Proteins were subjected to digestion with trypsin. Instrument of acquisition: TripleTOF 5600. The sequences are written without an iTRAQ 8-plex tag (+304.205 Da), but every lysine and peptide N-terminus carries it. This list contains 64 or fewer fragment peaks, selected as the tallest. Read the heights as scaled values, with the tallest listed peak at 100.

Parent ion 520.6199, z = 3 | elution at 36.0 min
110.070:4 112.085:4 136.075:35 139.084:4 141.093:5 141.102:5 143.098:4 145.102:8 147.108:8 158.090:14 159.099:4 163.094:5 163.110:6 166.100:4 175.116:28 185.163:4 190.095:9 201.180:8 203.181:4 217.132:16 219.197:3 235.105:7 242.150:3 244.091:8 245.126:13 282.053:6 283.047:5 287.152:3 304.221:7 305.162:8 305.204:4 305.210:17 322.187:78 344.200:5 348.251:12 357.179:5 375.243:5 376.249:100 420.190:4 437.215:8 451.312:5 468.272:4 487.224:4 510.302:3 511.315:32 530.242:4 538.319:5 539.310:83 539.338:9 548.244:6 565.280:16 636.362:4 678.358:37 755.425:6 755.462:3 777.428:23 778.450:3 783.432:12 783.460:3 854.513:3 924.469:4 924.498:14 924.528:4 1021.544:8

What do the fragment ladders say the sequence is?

Precursor at m/z 520.6199 and 3+, hence neutral mass 1558.838 Da.

With water plus a proton (19.018) as the starting point, the y ladder from the C-terminus reads:
y1 175.116: +156.098 = R
y2 322.187: +147.071 = F
y3 437.215: +115.028 = D
y4 565.280: +128.065 = Q
y5 678.358: +113.078 = L/I
y6 777.428: +99.070 = V
y7 924.498: +147.070 = F
y8 1021.544: +97.046 = P
Delta mass, final y ion to intact peptide (MH+): 538.30 = a mass that would fit A + Y, or F + S, or H + P, after taking off the terminal +304.21

b series from the N-terminal end, starting value H+ (1.007):
b1 376.249: +375.242 = A with the terminal +304.21
b2 539.310: +163.061 = Y
b3 636.362: +97.052 = P
b4 783.432: +147.070 = F

Answer: the peptide is AYPFVIQDFR, with calculated mass 1558.845 Da. Note that the steps do not separate L from I.

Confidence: very high
Matched peaks: imm. Y at 136.08, y(1)-NH3 at 158.09, y(1) at 175.12, internal PF-CO at 217.13, internal IQ at 242.15, internal QD at 244.09, internal PF at 245.13, y(2)-NH3 at 305.16, intact tag at 305.21, y(2) at 322.19, a(1) at 348.25, internal IQD at 357.18, b(1) at 376.25, y(3)-NH3 at 420.19, y(3) at 437.22, a(2) at 511.32, b(2) at 539.31, y(4)-NH3 at 548.24, y(4) at 565.28, b(3) at 636.36, y(5) at 678.36, y(6) at 777.43, b(4) at 783.43, y(7) at 924.50, y(8) at 1021.54